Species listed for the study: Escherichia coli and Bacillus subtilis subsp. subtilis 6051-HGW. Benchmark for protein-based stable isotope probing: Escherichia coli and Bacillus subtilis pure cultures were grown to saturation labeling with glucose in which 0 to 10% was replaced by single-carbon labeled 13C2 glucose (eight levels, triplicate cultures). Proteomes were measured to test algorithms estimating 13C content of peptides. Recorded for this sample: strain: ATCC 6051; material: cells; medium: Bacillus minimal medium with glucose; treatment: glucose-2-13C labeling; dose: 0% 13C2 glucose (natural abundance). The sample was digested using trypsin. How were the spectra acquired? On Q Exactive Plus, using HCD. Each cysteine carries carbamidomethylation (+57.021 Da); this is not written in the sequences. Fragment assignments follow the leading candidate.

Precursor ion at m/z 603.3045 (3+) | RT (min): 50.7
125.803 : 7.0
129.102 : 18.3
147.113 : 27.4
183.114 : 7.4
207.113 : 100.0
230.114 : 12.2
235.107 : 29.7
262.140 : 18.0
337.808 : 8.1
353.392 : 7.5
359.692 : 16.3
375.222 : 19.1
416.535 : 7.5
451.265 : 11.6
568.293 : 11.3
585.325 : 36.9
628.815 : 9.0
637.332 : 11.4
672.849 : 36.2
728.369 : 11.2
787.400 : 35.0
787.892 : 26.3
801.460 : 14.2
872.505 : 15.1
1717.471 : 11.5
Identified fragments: y1 (147.11), y8(2+) (451.27), y11(2+) (637.33), y12(2+) (672.85), y14(2+) (787.40), b2 (235.11), y1-H2O (129.10), y11-NH3(2+) (628.82), y13-NH3(2+) (728.37), a2 (207.11), int(TQ) (230.11)
Proposed peptides:
1) SFTQAQEDGHKVFSVK (good, 90%)
Chemical formula: C80H122N22O26; Calculated mass: 1806.8901 Da; Bonds covered: 5 of 15; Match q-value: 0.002; Neutral mass: 1806.892 Da; Order not shown by the fragments: S1-F2, T3-Q4, Q6-D8, G9-V15